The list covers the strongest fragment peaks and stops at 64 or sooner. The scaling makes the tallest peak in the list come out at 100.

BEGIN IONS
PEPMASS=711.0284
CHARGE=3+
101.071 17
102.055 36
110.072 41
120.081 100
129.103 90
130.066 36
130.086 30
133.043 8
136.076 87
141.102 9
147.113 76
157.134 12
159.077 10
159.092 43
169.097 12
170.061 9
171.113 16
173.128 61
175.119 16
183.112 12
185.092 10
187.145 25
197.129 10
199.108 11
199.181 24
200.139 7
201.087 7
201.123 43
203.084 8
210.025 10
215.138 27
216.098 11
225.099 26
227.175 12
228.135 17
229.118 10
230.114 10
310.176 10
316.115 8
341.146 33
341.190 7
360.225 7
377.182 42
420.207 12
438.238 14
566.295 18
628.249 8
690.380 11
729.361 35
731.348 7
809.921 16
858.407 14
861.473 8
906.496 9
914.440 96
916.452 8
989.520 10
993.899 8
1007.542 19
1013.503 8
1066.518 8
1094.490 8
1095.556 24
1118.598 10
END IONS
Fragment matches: 147.113: y1 +K | 310.176: y2 +Y | 438.238: y4 +GA | 566.295: y5 +Q | 729.361: y6 +Y | 914.440: y8 +GQ | 1013.503: y9 +V | 690.380: b6 | 989.520: b9 +LGE | 129.103: y1-H2O | 130.086: y1-NH3 | 316.115: internal-GEE | 360.225: internal-FVL | 101.071: immonium Q | 102.055: immonium E | 120.081: immonium F | 136.076: immonium Y
ID: DKTVFVLGEEVGQYQGAYK, confident
Modified residues: none | Precursor mass error: +0.0 ppm | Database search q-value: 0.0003 | Protein's organism: Trypanosoma brucei

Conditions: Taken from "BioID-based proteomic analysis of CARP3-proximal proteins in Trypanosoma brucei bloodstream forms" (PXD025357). Sampled organism(s): Trypanosoma brucei. Sample conditions: material: cells; time: bloodstream form. Enzyme: trypsin. The instrument used was Q Exactive. Processing: isotope clusters collapsed and converted to charge 1; other peaks left as measured.